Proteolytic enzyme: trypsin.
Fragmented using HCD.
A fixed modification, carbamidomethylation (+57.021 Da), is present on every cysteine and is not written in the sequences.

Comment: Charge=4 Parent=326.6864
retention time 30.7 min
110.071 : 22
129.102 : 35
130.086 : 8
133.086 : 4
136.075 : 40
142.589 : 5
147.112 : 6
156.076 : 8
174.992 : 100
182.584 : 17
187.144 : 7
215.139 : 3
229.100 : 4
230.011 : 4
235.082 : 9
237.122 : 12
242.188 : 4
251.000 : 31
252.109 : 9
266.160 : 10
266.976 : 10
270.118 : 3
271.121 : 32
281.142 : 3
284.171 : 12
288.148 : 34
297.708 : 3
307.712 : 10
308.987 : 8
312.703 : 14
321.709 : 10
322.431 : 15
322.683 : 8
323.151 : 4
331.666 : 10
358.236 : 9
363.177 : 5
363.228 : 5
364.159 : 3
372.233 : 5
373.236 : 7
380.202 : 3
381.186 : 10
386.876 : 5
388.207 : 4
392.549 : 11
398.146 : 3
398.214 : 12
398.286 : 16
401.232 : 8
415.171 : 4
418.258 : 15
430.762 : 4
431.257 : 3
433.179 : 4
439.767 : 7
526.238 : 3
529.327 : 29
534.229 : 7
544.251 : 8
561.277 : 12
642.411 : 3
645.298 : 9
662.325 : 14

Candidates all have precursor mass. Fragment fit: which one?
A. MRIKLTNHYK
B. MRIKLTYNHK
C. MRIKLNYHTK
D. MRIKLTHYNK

B (MRIKLTYNHK).

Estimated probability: 99%
Peak labels:
mz,ion
110.071,imm(H)
129.102,y(1)-18
130.086,y(1)-17
136.075,imm(Y)
142.589,y(2)^2
147.112,y(1)
187.144,internal-LT-28
215.139,internal-LT
242.188,internal-IK
252.109,internal-NH
266.160,y(2)-18
271.121,b(2)-17
281.142,y(4)^2
284.171,y(2)
288.148,b(2)
312.703,b(5)-18^2
321.709,b(5)^2
322.431,parent-17^4
322.683,parent-17^4 13C
323.151,y(5)-17^2
331.666,y(5)^2
363.228,b(6)-18^2
372.233,b(6)^2
373.236,a(3)
380.202,y(3)-18
381.186,y(3)-17
388.207,y(6)^2
398.214,y(3)
398.286,internal-RIK
401.232,b(3)
415.171,internal-YNH
529.327,b(4)
544.251,y(4)-17
561.277,y(4)
642.411,b(5)
645.298,y(5)-17
662.325,y(5)